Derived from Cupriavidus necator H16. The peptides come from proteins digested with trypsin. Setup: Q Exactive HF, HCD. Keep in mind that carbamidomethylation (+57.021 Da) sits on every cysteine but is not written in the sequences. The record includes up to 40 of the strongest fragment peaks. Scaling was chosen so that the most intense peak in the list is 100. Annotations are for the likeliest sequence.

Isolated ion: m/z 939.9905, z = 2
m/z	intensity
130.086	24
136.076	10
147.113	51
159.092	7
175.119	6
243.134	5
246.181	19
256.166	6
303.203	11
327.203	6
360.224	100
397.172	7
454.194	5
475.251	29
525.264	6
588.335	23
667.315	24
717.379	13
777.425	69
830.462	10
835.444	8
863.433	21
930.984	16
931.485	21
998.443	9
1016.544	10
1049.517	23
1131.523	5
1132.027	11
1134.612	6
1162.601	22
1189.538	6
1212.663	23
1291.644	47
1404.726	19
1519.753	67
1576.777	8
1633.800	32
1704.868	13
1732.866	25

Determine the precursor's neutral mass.
Mass (neutral) 1877.966 Da, computed as (m/z − 1.00728) × 2.

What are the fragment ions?
147.11 (y1) | 246.18 (y2) | 303.20 (y3) | 360.22 (y4) | 475.25 (y5) | 588.34 (y6) | 717.38 (y7) | 830.46 (y8) | 1016.54 (y9) | 1212.66 (y11) | 777.43 (y15^2+) | 397.17 (b4) | 454.19 (b5) | 667.32 (b7) | 863.43 (b9) | 1049.52 (b10) | 525.26 (b10^2+) | 1162.60 (b11) | 1291.64 (b12) | 1404.73 (b13) | 1519.75 (b14) | 1576.78 (b15) | 1633.80 (b16) | 1732.87 (b17) | 130.09 (y1-NH3) | 835.44 (a9) | 1134.61 (a11) | 1704.87 (a17) | 930.98 (precursor-H2O^2+) | 931.49 (precursor-NH3^2+) | 243.13 (LE internal) | 159.09 (immonium W)

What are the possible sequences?
(pyro)-QVDAGGRPVWLEIDGGVK
Chance of being right: 99%

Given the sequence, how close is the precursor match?
Calculated m/z: 939.9891; error: +1.5 ppm.